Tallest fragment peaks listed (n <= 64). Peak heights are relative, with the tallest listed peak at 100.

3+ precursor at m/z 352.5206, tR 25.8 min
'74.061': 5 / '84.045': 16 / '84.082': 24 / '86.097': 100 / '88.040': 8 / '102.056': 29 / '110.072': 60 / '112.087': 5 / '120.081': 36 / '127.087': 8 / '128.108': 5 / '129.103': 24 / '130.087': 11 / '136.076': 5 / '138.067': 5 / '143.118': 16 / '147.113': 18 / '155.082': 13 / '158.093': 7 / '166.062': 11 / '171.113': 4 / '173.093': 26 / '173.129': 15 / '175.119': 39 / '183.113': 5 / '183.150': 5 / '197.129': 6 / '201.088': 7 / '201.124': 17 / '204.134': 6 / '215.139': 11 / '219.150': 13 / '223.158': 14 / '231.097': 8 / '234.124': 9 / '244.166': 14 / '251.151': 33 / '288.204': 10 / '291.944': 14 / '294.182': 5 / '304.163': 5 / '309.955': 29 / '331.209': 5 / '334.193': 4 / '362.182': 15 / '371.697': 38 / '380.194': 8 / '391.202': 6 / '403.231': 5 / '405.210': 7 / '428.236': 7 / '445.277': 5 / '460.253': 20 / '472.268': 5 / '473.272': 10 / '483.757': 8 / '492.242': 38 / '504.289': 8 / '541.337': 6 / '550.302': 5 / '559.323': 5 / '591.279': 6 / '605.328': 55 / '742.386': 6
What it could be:
1. AELHLSTER - 0.99
Chemical formula: C44H74N14O16; Precursor error: -0.7 ppm; Intensity explained: 59%; Bond coverage: 7 of 8; From protein: HAUS augmin-like complex subunit 1 (HAUS1, Q96CS2); Protein positions: 164-172; Order not fixed by the main ion series: A1-E2
Fragment matches:
  74.06 T immonium
  84.05 E-H2O immonium
  86.10 L/I immonium
  102.06 E immonium
  110.07 H immonium
  112.09 R-NH3 immonium
  158.09 y1-NH3
  173.09 a2
  173.13 int. LS-CO
  175.12 y1
  183.11 int. LS-H2O
  201.09 b2
  201.12 int. LS
  223.16 int. LH-CO
  231.10 int. TE
  251.15 int. LH
  304.16 y2
  362.18 int. ELH-H2O
  371.70 y6 2+
  380.19 int. ELH
  405.21 y3
  428.24 y7 2+
  483.76 y8-H2O 2+
  492.24 y4
  605.33 y5
  742.39 y6

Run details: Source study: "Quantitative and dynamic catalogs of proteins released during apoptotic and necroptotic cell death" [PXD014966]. The sample was sourced from Homo sapiens. Recorded for this sample: time: 1 h; method: label-free. The enzyme used for digestion was trypsin. The technique used to fragment the peptides was HCD.